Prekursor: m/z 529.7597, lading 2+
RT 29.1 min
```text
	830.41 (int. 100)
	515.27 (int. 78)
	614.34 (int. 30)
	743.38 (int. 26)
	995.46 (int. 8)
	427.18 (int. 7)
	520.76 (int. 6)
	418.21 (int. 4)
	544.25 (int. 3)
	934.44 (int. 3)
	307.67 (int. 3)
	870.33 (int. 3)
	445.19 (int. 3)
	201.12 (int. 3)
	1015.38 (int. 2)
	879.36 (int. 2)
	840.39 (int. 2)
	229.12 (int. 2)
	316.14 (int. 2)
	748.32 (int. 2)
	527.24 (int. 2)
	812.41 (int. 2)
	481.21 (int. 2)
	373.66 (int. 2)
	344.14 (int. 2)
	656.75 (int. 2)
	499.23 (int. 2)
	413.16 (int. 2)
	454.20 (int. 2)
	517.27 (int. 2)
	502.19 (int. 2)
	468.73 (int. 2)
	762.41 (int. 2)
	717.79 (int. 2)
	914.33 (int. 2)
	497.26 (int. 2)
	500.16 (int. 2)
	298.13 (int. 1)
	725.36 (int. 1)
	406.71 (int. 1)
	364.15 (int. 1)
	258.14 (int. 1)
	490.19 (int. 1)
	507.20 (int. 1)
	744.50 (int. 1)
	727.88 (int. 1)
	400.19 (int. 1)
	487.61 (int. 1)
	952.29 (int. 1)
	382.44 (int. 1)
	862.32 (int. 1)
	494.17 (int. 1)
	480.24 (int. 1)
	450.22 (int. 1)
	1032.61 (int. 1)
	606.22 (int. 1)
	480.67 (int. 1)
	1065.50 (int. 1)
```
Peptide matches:
1. DLSEVPGWR - high, 99%
Chemical formula: C47H71N13O15
Mass error: -13.6 ppm
Cleavages seen: 5 of 8
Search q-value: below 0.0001
Protein: FAD dependent oxidoreductase domain-containing protein (PDIGIT_LOCUS2574, A0A9W4U5C1)
Position in protein: 424-432
Organism: Periconia digitata
Measured neutral mass: 1057.505 Da
Peak annotations: y7 at 830.41, y4 at 515.27, y5 at 614.34, y6 at 743.38, b4-H2O at 427.18, precursor-H2O++ at 520.76, y3 at 418.21, b5 at 544.25, y5++ at 307.67, b4 at 445.19, a2 at 201.12, b3 at 316.14, b3-H2O at 298.13, y6-H2O at 725.36, y4++ at 258.14

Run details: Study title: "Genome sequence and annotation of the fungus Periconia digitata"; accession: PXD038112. Biological source: Periconia digitata. Sample details: strain: Y3 (CNCM I-4278); material: mycelium. For digestion, trypsin was used. Instrument: timsTOF Pro.